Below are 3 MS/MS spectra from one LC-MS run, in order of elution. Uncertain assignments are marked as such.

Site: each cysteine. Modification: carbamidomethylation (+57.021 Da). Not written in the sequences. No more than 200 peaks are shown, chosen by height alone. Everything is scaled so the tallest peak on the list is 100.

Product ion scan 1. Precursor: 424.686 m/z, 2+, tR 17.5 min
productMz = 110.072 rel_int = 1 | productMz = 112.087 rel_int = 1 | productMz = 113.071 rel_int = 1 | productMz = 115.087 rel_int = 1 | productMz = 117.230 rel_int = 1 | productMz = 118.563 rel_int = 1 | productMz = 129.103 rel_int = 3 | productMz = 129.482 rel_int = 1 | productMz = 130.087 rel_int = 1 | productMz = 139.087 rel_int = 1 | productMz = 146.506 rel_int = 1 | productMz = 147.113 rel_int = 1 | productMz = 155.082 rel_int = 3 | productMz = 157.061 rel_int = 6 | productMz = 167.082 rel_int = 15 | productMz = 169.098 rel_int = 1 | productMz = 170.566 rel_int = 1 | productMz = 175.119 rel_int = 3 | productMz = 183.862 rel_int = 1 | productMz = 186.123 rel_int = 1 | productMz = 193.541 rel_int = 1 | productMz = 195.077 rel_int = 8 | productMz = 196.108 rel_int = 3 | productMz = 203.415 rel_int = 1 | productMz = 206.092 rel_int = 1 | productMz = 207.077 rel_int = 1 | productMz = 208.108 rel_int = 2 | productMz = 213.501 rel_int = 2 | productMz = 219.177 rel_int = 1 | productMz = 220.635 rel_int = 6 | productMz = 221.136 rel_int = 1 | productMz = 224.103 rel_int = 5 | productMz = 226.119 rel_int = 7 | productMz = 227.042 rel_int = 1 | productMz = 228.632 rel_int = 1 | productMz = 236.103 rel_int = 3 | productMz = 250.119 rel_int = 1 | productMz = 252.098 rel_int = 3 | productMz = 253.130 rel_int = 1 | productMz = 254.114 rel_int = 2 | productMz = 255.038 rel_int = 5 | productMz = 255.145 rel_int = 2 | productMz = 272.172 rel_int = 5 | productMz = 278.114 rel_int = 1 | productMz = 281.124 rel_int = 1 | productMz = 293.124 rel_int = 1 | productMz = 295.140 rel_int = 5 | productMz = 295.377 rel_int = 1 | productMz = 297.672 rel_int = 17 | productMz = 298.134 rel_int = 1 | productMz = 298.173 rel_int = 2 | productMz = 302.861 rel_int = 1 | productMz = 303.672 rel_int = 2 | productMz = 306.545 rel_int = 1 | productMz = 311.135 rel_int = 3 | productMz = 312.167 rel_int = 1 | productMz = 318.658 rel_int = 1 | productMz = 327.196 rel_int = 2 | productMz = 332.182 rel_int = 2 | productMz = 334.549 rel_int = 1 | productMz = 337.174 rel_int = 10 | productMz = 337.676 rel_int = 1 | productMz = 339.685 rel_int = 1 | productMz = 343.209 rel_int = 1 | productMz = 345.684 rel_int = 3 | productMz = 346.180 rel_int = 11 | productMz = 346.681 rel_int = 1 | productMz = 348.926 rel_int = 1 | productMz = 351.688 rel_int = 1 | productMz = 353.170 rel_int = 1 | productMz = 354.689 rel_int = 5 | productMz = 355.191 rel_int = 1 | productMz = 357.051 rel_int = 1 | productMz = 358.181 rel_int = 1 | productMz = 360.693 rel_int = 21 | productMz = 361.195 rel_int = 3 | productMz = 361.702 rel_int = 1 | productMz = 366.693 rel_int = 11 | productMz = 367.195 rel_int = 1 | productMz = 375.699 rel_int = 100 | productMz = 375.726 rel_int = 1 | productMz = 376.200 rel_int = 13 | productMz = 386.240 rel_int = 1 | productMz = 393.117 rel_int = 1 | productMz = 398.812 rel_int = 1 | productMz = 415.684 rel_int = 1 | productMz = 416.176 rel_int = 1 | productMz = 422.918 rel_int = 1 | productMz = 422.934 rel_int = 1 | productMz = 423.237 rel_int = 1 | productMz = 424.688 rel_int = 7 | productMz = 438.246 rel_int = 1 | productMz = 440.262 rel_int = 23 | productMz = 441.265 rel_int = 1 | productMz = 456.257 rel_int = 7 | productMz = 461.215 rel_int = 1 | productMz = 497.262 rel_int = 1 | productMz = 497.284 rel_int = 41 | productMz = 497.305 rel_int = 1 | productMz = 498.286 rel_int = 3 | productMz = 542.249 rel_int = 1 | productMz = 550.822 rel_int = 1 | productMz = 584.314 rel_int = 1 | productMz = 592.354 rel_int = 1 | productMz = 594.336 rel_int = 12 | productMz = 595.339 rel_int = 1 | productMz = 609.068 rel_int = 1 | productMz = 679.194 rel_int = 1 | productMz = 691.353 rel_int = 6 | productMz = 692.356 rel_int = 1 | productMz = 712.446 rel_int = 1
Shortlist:
1) SS(+79.97)PGPAPR	0.95
2) S(+79.97)SPGPAPR	0.05
Calculated mass: 847.3589 Da
Backbone bonds with an ion: 6 of 7
From protein: Transmembrane protein 245 (TMEM245, Q9H330)
What each peak is, assuming the first: 375.699: precursor-H3PO4++ | 497.284: y5 | 440.262: y4 | 297.672: y6++ | 376.200: precursor-H3PO4++ isotope | 594.336: y6 | 424.688: precursor++ | 226.119: GPA internal | 157.061: b2-H3PO4 | 220.635: y4++ | 272.172: y2 | 255.038: b2 | 311.135: b4-H3PO4 | 498.286: y5 isotope | 155.082: PG internal | 175.119: y1 | 332.182: y7-H3PO4++ | 255.145: y2-NH3 | 254.114: b3-H3PO4 | 298.173: y6++ isotope | 343.209: y3 | 441.265: y4 isotope | 595.339: y6 isotope | 415.684: precursor-H2O++ | 416.176: precursor-NH3++ | 221.136: y4++ isotope | 112.087: Imm-R-NH3 | 169.098: PA internal | 227.042: a2

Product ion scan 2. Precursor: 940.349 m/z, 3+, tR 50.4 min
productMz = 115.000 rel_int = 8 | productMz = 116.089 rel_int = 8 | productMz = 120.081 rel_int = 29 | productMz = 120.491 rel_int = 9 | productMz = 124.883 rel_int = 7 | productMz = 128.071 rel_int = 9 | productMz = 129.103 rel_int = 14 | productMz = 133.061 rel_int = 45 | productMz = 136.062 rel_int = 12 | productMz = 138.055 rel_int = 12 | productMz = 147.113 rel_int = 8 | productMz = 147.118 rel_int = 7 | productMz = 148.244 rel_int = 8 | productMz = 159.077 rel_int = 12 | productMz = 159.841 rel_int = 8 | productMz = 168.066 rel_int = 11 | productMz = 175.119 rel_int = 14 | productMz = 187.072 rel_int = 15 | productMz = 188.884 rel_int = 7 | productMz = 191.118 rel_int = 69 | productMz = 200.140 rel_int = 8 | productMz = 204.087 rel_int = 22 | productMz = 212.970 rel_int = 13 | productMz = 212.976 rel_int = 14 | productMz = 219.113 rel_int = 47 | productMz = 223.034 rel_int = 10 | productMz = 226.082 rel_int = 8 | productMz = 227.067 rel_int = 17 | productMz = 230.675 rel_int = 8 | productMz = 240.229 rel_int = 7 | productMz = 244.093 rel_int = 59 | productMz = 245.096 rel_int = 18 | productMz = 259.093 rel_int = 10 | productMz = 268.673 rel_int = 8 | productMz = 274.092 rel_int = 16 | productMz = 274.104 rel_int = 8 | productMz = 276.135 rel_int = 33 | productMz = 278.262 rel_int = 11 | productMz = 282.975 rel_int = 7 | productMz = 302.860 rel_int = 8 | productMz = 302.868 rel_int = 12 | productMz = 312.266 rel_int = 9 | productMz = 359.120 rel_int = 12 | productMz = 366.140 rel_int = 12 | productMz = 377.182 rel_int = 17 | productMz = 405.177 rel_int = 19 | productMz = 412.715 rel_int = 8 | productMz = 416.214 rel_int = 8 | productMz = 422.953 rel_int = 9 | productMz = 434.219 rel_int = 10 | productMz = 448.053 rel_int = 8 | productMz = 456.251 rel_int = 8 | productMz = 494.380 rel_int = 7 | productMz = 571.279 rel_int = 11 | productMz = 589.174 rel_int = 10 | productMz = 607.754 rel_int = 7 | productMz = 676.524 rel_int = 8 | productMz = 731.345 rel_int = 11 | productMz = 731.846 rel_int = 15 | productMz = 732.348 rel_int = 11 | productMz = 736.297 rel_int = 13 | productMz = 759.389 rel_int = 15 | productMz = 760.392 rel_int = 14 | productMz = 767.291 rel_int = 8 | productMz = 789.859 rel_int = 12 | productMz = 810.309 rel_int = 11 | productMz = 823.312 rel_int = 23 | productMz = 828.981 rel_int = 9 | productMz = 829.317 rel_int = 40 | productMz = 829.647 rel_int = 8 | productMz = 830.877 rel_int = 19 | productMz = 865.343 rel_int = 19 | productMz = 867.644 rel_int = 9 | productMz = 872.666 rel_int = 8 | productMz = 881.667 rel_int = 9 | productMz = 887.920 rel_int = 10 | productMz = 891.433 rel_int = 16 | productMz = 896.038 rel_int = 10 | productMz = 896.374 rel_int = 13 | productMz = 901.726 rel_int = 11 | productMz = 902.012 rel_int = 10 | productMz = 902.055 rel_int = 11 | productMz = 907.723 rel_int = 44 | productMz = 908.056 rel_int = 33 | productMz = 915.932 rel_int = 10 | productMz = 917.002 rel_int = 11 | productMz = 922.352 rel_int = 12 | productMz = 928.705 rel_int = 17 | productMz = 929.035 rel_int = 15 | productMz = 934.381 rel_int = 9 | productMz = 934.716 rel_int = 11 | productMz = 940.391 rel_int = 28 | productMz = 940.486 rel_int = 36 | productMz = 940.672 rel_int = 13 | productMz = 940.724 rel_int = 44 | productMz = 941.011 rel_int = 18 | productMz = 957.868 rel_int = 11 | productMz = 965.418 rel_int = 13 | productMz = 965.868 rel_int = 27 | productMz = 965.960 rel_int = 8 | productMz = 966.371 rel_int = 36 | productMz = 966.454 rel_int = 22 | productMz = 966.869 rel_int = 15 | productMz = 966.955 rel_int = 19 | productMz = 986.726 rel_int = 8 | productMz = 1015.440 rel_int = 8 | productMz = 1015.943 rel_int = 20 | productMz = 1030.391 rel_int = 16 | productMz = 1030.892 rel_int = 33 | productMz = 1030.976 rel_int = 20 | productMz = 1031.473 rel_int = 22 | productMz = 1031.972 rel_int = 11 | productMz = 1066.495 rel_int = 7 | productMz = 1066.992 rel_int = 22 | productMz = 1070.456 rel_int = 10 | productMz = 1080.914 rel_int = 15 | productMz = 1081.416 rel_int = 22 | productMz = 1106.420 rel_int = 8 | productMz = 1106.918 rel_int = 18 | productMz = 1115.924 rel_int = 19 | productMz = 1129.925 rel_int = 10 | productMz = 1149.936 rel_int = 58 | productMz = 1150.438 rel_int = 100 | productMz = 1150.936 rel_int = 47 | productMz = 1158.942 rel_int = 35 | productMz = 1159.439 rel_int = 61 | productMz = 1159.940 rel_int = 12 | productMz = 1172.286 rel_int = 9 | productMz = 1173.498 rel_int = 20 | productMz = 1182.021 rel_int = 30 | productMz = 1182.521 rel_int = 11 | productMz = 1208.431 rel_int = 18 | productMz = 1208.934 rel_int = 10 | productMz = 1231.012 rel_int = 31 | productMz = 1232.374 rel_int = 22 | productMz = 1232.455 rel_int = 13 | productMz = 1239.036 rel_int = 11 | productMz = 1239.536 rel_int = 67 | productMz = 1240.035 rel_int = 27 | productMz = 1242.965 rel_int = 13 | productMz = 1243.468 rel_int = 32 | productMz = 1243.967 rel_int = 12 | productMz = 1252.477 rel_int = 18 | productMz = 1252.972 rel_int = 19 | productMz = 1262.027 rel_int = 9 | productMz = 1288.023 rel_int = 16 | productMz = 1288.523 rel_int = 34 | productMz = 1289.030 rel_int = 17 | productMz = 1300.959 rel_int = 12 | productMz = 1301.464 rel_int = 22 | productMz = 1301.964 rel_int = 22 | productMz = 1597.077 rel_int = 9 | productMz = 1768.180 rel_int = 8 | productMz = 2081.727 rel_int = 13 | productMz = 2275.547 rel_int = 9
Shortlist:
1) AFGESS(+79.97)TESDEEEEEGCGHTHCVR	0.55
2) AFGES(+79.97)STESDEEEEEGCGHTHCVR	0.35
From protein: E3 ubiquitin-protein ligase PPP1R11 (PPP1R11, O60927)
What each peak is, assuming the first: 191.118: a2 | 1159.439: y20-H3PO4++ isotope | 219.113: b2 | 966.371: y16++ isotope | 1158.942: y20-H3PO4++ | 276.135: b3 | 1030.892: y17++ isotope | 120.081: Imm-F | 965.868: y16++ | 1301.964: y22++ 2nd isotope | 1301.464: y22++ isotope | 1081.416: y18++ isotope | 405.177: b4 | 377.182: a4 | 1030.391: y17++ | 1080.914: y18++ | 966.869: y16++ 2nd isotope | 175.119: y1 | 922.352: y15++ | 1300.959: y22++ | 1159.940: y20-H3PO4++ 2nd isotope | 571.279: y4 | 434.219: y3 | 867.644: y22+++

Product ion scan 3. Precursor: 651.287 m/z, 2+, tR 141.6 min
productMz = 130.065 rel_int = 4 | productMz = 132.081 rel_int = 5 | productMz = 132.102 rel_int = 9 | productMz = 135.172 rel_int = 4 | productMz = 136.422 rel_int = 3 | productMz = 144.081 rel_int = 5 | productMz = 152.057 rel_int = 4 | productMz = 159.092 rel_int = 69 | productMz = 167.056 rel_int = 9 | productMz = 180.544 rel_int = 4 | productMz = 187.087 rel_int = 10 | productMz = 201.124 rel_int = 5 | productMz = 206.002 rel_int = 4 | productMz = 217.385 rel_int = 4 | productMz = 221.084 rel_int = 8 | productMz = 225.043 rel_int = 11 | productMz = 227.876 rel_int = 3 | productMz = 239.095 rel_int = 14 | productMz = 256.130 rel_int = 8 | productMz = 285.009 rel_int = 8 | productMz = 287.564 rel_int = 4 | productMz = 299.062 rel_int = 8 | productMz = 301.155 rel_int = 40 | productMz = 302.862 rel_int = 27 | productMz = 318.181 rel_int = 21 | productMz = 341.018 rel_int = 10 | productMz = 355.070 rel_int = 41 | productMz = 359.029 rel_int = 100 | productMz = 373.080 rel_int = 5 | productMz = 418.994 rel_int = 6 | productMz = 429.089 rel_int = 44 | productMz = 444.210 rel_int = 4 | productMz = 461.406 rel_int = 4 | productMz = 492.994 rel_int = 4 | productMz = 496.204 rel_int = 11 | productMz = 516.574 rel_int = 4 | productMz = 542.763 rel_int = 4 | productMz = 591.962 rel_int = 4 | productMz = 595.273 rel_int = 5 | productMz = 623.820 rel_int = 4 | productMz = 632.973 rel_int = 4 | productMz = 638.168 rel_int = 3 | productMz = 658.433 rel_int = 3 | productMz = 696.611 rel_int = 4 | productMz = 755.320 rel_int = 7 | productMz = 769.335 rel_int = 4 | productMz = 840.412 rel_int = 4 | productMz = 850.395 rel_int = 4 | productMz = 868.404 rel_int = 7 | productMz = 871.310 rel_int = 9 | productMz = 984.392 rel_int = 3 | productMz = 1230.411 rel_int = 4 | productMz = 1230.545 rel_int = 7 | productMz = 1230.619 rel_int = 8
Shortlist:
1) VSSVS(+79.97)SDEIWL	0.35
2) VSSVSS(+79.97)DEIWL	0.25
3) VSS(+79.97)VSSDEIWL	0.20
4) VS(+79.97)SVSSDEIWL	0.05
From protein: Transmembrane protein 25 (TMEM25, Q86YD3)
What each peak is, assuming the first: 159.092: Imm-W | 318.181: y2 | 132.102: y1 | 871.310: b8 | 256.130: b3-H2O | 984.392: b9

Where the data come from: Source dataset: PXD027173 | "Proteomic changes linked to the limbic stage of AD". Sample: Homo sapiens. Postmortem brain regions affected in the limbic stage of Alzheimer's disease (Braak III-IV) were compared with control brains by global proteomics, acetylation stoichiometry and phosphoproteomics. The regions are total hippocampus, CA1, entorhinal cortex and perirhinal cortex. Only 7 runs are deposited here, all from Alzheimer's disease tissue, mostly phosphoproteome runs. The sample: material: brain tissue, entorhinal cortex; clinical group: Alzheimer's disease (Braak stage III-IV); extract: Fe(III)-IMAC phosphopeptide enrichment. Protease: trypsin. Fragment spectra were generated by HCD and measured on Q Exactive HF.